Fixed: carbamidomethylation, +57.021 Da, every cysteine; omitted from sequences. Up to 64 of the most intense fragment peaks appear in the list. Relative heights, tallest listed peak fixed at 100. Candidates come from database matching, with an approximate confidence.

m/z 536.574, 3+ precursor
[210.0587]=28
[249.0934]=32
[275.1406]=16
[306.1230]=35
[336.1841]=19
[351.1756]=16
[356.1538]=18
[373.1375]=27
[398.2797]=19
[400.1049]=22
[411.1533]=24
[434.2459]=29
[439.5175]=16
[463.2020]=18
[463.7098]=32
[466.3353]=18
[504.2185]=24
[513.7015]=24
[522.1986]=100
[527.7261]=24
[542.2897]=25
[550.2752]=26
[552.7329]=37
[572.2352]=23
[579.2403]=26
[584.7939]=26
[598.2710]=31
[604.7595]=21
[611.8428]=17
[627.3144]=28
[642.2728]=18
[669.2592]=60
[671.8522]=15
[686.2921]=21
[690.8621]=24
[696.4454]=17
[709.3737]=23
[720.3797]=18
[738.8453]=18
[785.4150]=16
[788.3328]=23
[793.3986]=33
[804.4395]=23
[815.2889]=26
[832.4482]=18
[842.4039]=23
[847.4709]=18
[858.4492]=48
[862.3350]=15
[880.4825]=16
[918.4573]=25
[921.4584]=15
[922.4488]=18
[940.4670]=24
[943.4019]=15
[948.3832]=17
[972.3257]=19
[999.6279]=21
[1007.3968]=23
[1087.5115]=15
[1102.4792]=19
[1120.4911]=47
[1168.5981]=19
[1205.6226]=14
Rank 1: no confident match
Observed mass: 1606.700 Da

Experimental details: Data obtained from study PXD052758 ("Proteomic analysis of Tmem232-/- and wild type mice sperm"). The sample comes from Mus musculus. Protein cleavage by trypsin. The data come from timsTOF Pro. The peak lists were processed by MaxQuant, which moves fragments of known charge to their 1+ m/z.